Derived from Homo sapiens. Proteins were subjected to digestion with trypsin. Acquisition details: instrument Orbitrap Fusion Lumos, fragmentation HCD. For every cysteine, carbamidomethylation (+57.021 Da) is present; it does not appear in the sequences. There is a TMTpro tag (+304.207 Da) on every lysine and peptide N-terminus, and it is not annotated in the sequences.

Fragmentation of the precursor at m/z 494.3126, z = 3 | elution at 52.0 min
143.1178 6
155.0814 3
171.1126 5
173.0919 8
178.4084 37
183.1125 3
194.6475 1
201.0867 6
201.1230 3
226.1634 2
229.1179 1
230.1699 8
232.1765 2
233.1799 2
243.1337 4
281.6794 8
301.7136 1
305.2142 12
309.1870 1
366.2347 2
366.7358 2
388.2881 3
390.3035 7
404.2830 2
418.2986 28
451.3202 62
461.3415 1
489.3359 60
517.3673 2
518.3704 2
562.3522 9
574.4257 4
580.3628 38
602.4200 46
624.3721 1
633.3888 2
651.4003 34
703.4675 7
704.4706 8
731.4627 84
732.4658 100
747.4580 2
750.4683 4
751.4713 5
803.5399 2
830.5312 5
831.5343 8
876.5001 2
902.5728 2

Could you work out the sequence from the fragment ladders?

The precursor is at m/z 494.3126, its charge is 3+, and its neutral mass is 1479.916 Da.

For the y series, read from the C-terminus and start from water plus a proton (19.018):
y1 451.3202: +432.3024 = K(+304.21)
y2 580.3628: +129.0426 = E
y3 651.4003: +71.0375 = A
y4 750.4683: +99.0680 = V
The last y ion falls 730.45 short of MH+, which corresponds to a gap that this step does not resolve

b series from the N-terminal end, starting value H+ (1.007):
b1 418.2986: +417.2913 = L/I with the terminal +304.21
b2 489.3359: +71.0373 = A
b3 602.4200: +113.0841 = L/I
b4 731.4627: +129.0427 = E
b5 830.5312: +99.0685 = V
Delta mass, final b ion to full peptide (MH+ minus water): 632.38 = a gap that this step does not resolve

The peptide assignment is LALEVAEK, for which the calculated mass is 1479.916 Da. The ladders do not distinguish L from I.

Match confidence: 0.99
Peaks accounted for:
int(VA-CO)	143.1178
int(VA)	171.1126
int(AE-CO)	173.0919
int(AE)	201.0867
int(EV-CO)	201.1230
y1++	226.1634
int(EV)	229.1179
int(LE)	243.1337
y2-H2O++	281.6794
tag ion	305.2142
y4-H2O++	366.7358
a1	390.3035
b1	418.2986
y1	451.3202
a2	461.3415
b2	489.3359
y2-H2O	562.3522
a3	574.4257
y2	580.3628
b3	602.4200
y3-H2O	633.3888
y3	651.4003
a4	703.4675
b4	731.4627
y4	750.4683
b5	830.5312